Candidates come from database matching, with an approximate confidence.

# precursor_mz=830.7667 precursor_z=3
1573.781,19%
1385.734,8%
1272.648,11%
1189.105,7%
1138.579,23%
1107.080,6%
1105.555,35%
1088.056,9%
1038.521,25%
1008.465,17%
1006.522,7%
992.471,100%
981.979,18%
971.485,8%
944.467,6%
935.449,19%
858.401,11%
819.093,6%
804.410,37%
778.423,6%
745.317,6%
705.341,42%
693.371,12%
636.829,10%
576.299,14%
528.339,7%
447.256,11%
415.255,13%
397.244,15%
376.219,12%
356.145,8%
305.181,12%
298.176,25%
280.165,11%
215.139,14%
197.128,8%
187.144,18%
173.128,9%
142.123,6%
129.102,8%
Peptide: ITTVLNM(ox)KPEEILGMVEEAAGTK 99%
Modified residues: oxidation on M7 | Formula: C107H184N26O37S2 | Calculated mass: 2489.2757 Da | Error: +1.0 ppm | Cleavages seen: 16 of 22 | Organism: Caenorhabditis elegans | Measured neutral mass: 2489.278 Da
Peaks accounted for: y10 at 992.471, y7 at 705.341, y8 at 804.410, y11 at 1105.555, b3-H2O at 298.176, y19++ at 1038.521, y21++ at 1138.579, y9 at 935.449, y15 at 1573.781, y18++ at 981.979, a2 at 187.144, b4-H2O at 397.244, b2 at 215.139, y6 at 576.299, b4 at 415.255, b12++ at 693.371, y4 at 376.219, y3 at 305.181, y5 at 447.256, b11 at 1272.648, b11++ at 636.829, y20++ at 1088.056, int. PEE at 356.145, b2-H2O at 197.128, b12 at 1385.734, y1-H2O at 129.102, y22++ at 1189.105, b5 at 528.339, y19-CH4SO++ at 1006.522, b14++ at 778.423

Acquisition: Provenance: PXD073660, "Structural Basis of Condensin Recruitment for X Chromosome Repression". The specimen is from Caenorhabditis elegans. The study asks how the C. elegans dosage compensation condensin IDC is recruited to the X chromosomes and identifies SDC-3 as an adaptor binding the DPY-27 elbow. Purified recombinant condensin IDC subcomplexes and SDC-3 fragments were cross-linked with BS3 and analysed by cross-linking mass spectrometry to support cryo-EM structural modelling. Sample conditions: treatment: BS3 cross-linking; dose: 0.5 mM BS3; extract: in-gel trypsin digest of cross-linked bands. For digestion, trypsin was used. Instrument of acquisition: Orbitrap Ascend.